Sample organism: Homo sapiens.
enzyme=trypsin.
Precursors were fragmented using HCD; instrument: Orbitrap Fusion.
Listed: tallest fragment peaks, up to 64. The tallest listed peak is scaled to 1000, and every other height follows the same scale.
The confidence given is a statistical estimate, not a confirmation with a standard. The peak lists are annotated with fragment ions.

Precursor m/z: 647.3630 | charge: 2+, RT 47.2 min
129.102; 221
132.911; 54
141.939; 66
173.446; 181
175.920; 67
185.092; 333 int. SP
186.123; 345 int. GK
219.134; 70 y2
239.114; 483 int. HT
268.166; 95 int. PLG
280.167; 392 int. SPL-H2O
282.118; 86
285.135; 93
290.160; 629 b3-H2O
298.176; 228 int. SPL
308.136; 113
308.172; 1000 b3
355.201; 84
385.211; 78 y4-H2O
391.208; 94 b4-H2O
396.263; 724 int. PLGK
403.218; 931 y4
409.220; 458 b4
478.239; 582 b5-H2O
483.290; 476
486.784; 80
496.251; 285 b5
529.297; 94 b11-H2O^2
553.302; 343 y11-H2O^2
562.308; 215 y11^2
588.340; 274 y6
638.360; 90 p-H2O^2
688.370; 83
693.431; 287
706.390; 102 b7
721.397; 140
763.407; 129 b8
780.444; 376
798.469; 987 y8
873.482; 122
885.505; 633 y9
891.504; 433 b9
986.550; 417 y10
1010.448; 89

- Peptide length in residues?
  Peptide length = 13 residues.

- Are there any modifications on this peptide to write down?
  Negative.

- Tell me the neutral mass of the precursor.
  1292.711 Da, the result of (m/z minus 1.00728) times 2.

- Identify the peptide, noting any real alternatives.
  GIHTSPLGKPSLS [very high, 99%]

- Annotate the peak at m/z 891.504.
  The ion b9 gives the peak at m/z 891.504; it corresponds to the first 9 residues (GIHTSPLGK), charge 1+.

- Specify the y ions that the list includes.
  y2, y4, y6, y8, y9, y10 and y11.

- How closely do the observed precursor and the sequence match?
  The error is +2.0 ppm, given a calculated m/z of 647.3617.

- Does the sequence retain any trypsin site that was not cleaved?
  It has none.